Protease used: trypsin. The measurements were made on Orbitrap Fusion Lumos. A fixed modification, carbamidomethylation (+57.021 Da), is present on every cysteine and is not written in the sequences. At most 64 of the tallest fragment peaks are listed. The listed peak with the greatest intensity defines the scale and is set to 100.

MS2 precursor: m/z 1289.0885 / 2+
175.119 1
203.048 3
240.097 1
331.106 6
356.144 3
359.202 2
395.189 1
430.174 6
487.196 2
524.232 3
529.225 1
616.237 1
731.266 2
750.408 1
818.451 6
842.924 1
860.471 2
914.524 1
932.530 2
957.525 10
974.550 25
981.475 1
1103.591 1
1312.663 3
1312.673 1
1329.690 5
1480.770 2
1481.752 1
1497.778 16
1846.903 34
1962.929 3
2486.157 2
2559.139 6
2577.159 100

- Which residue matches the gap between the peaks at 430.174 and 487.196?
  That is a gap of 57.022, so it matches glycine (G) (residue mass 57.021).

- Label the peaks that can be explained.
  175.119 [y1 +R], 359.202 [y3 +PS], 974.550 [y9], 1103.591 [y10 +E], 1329.690 [y12 +PE], 1497.778 [y14 +PA], 1846.903 [y17 +YGE], 981.475 [y18++ +D], 203.048 [b1 +[Acetyl]-C], 331.106 [b2 +Q], 430.174 [b3 +V], 487.196 [b4 +G], 616.237 [b5 +E], 731.266 [b6 +D], 860.471 [y8-NH3], 957.525 [y9-NH3], 1312.663 [y12-NH3], 2577.159 [parent], 356.144 [internal-PEE], 395.189 [internal-EPAP], 524.232 [internal-PAPEE]

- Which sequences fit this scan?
  [Acetyl]-CQVGEDYGEPAPEEPPPAPRPSR
Assignment confidence: secure

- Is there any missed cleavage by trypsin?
  There are none.

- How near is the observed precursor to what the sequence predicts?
  A theoretical m/z of 1289.0874 puts the error at +0.9 ppm.